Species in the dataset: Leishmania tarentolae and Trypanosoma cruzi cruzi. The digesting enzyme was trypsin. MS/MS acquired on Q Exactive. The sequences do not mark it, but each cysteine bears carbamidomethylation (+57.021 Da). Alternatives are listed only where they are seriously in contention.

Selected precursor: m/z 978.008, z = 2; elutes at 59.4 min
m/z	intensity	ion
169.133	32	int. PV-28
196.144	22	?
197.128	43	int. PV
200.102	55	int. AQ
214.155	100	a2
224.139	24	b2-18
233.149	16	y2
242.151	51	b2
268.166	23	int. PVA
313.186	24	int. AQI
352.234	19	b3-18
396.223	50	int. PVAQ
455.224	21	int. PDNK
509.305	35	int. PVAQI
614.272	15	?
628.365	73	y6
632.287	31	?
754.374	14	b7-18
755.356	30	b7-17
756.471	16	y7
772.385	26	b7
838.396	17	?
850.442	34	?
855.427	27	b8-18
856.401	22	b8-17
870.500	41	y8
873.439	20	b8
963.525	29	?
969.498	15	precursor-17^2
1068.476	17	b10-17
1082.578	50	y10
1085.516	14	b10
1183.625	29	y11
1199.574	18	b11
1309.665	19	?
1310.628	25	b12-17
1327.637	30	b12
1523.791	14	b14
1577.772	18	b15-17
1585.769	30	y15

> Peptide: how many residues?
18 amino acid residues.

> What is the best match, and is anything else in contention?
  QIKGTEDTPDNKPVAQIT [99%]

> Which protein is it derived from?
Large ribosomal subunit protein uL23m (LtaPh_2509400, A0A640KI00, Leishmania tarentolae), residues 239 to 256.

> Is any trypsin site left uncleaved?
missed=1; after K3.

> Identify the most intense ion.
For m/z 214.155, the assignment is a2: the first 2 residues (QI), charge 1+, minus CO.

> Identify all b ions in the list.
b2, b7, b8, b10, b11, b12 and b14.